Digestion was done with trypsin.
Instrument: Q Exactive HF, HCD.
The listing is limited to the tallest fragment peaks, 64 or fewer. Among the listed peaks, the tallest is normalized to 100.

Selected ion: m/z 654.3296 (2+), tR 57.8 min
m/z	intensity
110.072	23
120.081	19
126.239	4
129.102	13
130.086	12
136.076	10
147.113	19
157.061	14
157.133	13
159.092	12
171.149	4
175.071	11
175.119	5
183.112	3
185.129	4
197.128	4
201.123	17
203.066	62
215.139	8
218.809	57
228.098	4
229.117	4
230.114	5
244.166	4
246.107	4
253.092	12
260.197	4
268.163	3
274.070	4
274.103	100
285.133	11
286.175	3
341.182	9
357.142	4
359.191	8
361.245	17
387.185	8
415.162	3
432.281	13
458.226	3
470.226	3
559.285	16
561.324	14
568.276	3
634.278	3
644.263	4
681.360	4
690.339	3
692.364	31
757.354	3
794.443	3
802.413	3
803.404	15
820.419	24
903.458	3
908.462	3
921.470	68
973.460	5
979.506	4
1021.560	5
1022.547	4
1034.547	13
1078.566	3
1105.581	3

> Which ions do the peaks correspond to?
147.113 y1 +K, 260.197 y2 +I, 361.245 y3 +T, 432.281 y4 +A, 561.324 y5 +E, 692.364 y6 +M, 820.419 y7 +Q, 921.470 y8 +T, 1034.547 y9 +L, 1105.581 y10 +A, 203.066 b2 +SD, 274.103 b3 +A, 387.185 b4 +L, 129.102 y1-H2O, 130.086 y1-NH3, 802.413 y7-H2O, 803.404 y7-NH3, 903.458 y8-H2O, 470.226 b5-H2O, 175.071 a2, 246.107 a3, 359.191 a4, 157.133 int(AL-CO), 185.129 int(AL), 197.128 int(LT-H2O), 215.139 int(LT), 230.114 int(TQ), 268.163 int(ALT-H2O), 286.175 int(ALT)

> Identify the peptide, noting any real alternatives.
SDALTQMEATIK
Estimated confidence: 99%